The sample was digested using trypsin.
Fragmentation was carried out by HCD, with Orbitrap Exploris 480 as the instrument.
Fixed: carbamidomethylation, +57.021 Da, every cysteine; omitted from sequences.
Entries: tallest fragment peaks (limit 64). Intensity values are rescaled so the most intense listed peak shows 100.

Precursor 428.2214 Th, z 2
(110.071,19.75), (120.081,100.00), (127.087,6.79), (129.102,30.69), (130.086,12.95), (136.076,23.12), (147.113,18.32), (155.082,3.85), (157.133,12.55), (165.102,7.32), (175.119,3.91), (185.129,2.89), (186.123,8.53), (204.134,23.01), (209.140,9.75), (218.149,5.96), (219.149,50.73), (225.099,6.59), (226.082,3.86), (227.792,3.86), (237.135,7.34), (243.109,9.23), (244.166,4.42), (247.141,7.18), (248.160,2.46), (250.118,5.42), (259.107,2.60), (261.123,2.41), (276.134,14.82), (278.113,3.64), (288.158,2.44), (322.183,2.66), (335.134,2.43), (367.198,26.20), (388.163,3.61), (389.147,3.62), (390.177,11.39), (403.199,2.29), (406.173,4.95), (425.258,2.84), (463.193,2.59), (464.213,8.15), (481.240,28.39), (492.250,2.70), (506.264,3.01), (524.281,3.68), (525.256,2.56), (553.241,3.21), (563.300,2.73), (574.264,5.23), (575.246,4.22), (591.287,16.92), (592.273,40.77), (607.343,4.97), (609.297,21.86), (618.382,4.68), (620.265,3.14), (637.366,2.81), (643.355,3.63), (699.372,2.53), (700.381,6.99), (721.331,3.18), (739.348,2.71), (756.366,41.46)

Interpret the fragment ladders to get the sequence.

The precursor sits at m/z 428.2214 with charge 2+, so the neutral mass is 854.428 Da.

y ladder, starting at 19.018 for water plus a proton, read from the C-terminus:
y1 147.113: +128.095 = K
y2 204.134: +57.021 = G
y3 367.198: +163.064 = Y
y4 481.240: +114.042 = N
y5 609.297: +128.057 = Q
y6 756.366: +147.069 = F
From the last y ion to the intact peptide (MH+): 99.07 = V

Matched peptide: VFQNYGK. Calculated mass: 854.429 Da.

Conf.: 99%
Fragment assignments:
* 147.113 = y1
* 204.134 = y2
* 367.198 = y3
* 481.240 = y4
* 609.297 = y5
* 756.366 = y6
* 247.141 = b2
* 129.102 = y1-18
* 130.086 = y1-17
* 186.123 = y2-18
* 464.213 = y4-17
* 592.273 = y5-17
* 219.149 = a2
* 243.109 = internal QN
* 250.118 = internal NY-28
* 276.134 = internal FQ
* 278.113 = internal NY
* 335.134 = internal NYG
* 390.177 = internal FQN
* 406.173 = internal QNY
* 463.193 = internal QNYG
* 553.241 = internal FQNY
* 120.081 = imm. F
* 136.076 = imm. Y